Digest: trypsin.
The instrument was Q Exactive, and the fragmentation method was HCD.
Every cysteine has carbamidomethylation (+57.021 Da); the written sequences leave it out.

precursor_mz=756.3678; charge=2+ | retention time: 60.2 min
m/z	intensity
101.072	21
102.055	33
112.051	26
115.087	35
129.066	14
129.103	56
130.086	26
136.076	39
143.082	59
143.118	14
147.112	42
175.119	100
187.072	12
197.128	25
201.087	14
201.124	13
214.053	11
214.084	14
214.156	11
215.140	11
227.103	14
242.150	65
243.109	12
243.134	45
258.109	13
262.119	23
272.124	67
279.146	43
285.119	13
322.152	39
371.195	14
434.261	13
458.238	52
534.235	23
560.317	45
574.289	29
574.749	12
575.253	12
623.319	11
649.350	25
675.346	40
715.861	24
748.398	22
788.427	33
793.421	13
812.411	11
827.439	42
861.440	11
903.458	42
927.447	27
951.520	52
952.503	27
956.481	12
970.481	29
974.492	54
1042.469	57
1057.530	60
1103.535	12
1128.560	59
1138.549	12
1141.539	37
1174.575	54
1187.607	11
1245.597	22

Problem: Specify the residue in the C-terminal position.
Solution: It is lysine (K).

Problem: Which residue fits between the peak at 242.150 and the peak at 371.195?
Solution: The step is 129.045; glutamate (E) has residue mass 129.043 and matches it.

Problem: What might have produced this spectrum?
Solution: GAIEVDDYSQTSVK
Chance of being right: 99%

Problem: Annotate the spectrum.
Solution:
a2: 101.072
imm(E): 102.055
b2: 129.066
y1-H2O: 129.103
y1-NH3: 130.086
imm(Y): 136.076
y1: 147.112
a3: 214.156
b3: 242.150
b4: 371.195
y4: 434.261
y6: 649.350
y7: 812.411
y8: 927.447
y9: 1042.469
y10: 1141.539